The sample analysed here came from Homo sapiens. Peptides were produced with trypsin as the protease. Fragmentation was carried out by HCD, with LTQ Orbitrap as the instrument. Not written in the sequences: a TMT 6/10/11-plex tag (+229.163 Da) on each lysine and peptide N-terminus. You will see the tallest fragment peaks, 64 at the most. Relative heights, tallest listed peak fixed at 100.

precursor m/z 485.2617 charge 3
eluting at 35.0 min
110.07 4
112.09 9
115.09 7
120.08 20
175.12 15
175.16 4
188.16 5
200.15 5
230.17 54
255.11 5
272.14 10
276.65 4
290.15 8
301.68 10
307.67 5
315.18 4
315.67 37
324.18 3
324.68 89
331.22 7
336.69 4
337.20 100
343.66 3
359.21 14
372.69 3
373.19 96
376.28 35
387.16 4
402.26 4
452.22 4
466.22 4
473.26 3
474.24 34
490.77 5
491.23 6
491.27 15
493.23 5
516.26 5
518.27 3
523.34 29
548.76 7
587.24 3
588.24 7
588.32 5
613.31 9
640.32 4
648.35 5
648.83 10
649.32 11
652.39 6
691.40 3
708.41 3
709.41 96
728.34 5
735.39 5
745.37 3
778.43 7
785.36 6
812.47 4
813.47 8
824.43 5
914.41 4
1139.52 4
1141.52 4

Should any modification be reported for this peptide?
Modified: yes (deamidation on N4).

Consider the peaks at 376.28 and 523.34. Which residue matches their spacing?
Measured gap 147.06 versus residue mass 147.07: a match to phenylalanine (F).

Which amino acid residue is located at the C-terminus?
K (lysine).

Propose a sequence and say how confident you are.
EDRN(deam)GEFK
Probability correct: 0.99
Alternative assignments: none found

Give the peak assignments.
373.19 -> b4²⁺ | 709.41 -> y4 | 230.17 -> intact tag | 315.67 -> b3²⁺ | 376.28 -> y1 | 474.24 -> b2 | 523.34 -> y2 | 120.08 -> immonium F | 359.21 -> b1 | 272.14 -> internal DR | 613.31 -> b3-NH3 | 112.09 -> immonium R-NH3 | 331.22 -> a1 | 652.39 -> y3 | 785.36 -> b5-NH3 | 728.34 -> b4-NH3 | 824.43 -> y5 | 490.77 -> y6²⁺ | 914.41 -> b6-NH3 | 466.22 -> b6²⁺ | 387.16 -> internal DRN(deam) | 691.40 -> y4-H2O | 745.37 -> b4

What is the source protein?
Ubiquitin-conjugating enzyme E2 G1 (UBE2G1, P62253), residues 147 to 154.

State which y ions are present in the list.
y1, y2, y3, y4, y5 and y6.

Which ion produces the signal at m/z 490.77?
The ion y6²⁺ accounts for m/z 490.77: the last 6 residues (RNGEFK), charge 2+.